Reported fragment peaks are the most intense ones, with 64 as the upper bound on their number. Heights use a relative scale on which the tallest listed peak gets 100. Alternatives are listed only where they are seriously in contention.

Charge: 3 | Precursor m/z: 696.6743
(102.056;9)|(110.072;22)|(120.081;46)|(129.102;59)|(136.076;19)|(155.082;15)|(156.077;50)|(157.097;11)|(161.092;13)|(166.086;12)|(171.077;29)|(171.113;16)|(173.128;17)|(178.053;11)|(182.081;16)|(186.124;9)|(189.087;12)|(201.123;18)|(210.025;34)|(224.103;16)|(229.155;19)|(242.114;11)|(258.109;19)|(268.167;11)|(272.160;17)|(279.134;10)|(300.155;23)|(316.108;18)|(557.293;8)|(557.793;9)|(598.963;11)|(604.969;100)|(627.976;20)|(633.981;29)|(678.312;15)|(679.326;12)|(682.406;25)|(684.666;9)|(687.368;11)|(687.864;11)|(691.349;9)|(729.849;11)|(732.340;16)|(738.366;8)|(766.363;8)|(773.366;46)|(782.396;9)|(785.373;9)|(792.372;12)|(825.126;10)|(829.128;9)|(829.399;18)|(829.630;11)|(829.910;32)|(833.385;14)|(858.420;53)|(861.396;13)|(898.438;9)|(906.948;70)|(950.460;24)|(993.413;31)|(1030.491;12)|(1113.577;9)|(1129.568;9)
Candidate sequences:
#1 TSSPGLSTEDLKREASIC(cam)H (very strong)
Modified residues: carbamidomethylation on C18; Theoretical neutral mass: 2086.9953 Da; Explained intensity: 50%; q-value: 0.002; Protein: Peripheral plasma membrane protein CASK (CASK, O14936); Organism: Homo sapiens; Peptide ends: one end was not made by the enzyme
Assignments: 102.056: imm(E) | 110.072: imm(H) | 156.077: y1 | 161.092: a2 | 171.077: b2-H2O | 189.087: b2 | 224.103: SPG-H2O internal | 242.114: SPG internal | 258.109: b3-H2O | 268.167: PGL internal | 272.160: ASI internal | 316.108: y2 | 557.293: y9++ | 557.793: y9++ iso1 | 604.969: y16+++ | 633.981: y17+++ | 679.326: y11++ | 729.849: y12++ | 773.366: y13++ | 829.910: y14++ | 858.420: y15++ | 898.438: y16-NH3++ | 906.948: y16++ | 950.460: y17++ | 1113.577: y9

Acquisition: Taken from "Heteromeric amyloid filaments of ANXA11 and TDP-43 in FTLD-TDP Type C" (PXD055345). Organism(s): Homo sapiens. Recorded for this sample: material: prefrontal cortex, sarkosyl-insoluble filament extract; clinical group: FTLD-TDP type C; extract: sarkosyl-insoluble, chymotrypsin digest; fraction: 2. The enzyme used for digestion was chymotrypsin. For these measurements the instrument was Q Exactive Plus and fragmentation was done by HCD.